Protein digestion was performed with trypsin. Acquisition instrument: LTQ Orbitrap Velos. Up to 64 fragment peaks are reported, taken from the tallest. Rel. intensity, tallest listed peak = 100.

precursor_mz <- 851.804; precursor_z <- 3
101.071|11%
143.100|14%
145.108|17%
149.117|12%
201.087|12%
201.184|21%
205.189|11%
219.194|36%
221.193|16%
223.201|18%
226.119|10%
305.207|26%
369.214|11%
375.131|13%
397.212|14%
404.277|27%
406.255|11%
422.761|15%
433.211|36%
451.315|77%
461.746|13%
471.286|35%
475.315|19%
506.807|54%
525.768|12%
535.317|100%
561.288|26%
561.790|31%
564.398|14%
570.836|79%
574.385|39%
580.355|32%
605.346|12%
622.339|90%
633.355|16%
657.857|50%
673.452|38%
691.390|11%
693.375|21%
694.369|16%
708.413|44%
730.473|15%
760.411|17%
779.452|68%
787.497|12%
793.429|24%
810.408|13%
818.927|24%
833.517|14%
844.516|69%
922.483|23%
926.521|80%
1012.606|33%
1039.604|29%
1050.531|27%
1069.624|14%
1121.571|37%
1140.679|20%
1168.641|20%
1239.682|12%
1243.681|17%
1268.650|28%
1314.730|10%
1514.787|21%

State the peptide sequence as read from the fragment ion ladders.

For the precursor at m/z 851.804 in charge state 3+, the neutral mass is 2552.390 Da.

y ladder, starting at 19.018 for water plus a proton, read from the C-terminus:
y1 451.315: +432.297 = K(+304.21)
y2 580.355: +129.040 = E
y3 708.413: +128.058 = Q
y4 779.452: +71.039 = A
y5 926.521: +147.069 = F
y6 1039.604: +113.083 = L/I
y7 1168.641: +129.037 = E
y8 1239.682: +71.041 = A
What remains between the final y ion and the whole peptide (MH+)? 1313.72 = a stretch of undetermined residues

b ladder, starting at 1.007 for a proton, read from the N-terminus:
b1 404.277: +403.270 = V with the terminal +304.21
b2 475.315: +71.038 = A
b3 574.385: +99.070 = V
b4 673.452: +99.067 = V
b5 730.473: +57.021 = G
b6 787.497: +57.024 = G
b7 844.516: +57.019 = G
b9 1012.606: +168.090 = a mass that would fit A + P
b10 1069.624: +57.018 = G
b12 1243.681: +174.057 = tentatively S + S
b(n) 1514.787: +271.106 = a stretch of undetermined residues

Given the precursor mass, the b ion at 1243.681 and the y ion at 1239.682 break bonds that are 71.04 apart: A

Combined: (itraq8)-VAVVGGG[gap 168.090]G[gap 174.057]AAELFAQEK(itraq8). These steps give only the mass of each gap. L stands for leucine or isoleucine, which have the same mass.

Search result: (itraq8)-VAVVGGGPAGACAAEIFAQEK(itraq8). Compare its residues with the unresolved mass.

The gap of 168.090 is PA, calculated 168.090.
The gap of 174.057 is AC, calculated 174.046.
Peptide mass: 2552.388 Da (calculated).

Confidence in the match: 0.99
Fragment ions: [(101.071, "immonium Q"), (226.119, "int(GPA)"), (375.131, "int(CAAE)"), (404.277, "b1"), (451.315, "y1"), (475.315, "b2"), (574.385, "b3"), (580.355, "y2"), (673.452, "b4"), (691.390, "y3-17"), (708.413, "y3"), (730.473, "b5"), (779.452, "y4"), (787.497, "b6"), (844.516, "b7"), (926.521, "y5"), (1012.606, "b9"), (1039.604, "y6"), (1069.624, "b10"), (1168.641, "y7"), (1239.682, "y8"), (1243.681, "b12"), (1514.787, "b15")]